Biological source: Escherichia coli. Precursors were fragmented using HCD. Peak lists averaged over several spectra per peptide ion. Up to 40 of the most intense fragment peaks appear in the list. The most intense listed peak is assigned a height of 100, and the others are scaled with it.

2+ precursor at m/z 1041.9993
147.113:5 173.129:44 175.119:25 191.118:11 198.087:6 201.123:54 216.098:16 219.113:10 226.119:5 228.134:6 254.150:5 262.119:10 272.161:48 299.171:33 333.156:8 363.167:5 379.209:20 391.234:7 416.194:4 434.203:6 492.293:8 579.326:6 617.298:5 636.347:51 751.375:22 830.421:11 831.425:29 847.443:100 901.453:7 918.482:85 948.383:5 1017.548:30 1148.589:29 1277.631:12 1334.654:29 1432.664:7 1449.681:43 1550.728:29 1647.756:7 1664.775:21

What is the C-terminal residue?
Arginine, R.

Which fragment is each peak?
y1 (175.12), y3 (379.21), y4 (492.29), y5 (579.33), y6 (636.35), y8 (847.44), y9 (918.48), y10 (1017.55), y11 (1148.59), y12 (1277.63), y13 (1334.65), y14 (1449.68), y15 (1550.73), y16 (1664.78), b2 (201.12), b3 (272.16), y8-NH3 (830.42), y9-NH3 (901.45), y14-NH3 (1432.66), y16-NH3 (1647.76), b3-H2O (254.15), b6-NH3 (617.30), a2 (173.13), int. AF-CO (191.12), int. NT-H2O (198.09), int. NT (216.10), int. AF (219.11), int. FN (262.12), int. AFN (333.16), int. FNT (363.17), int. AFNT (434.20)

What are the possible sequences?
* TVAFNTN(deam)GEMVAPNGSIGFR: 99%

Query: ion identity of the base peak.
m/z 847.443 is labelled y8, which refers to the last 8 residues (PNGSIGFR), charge 1+.

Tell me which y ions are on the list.
y1, y3, y4, y5, y6, y8, y9, y10, y11, y12, y13, y14, y15 and y16.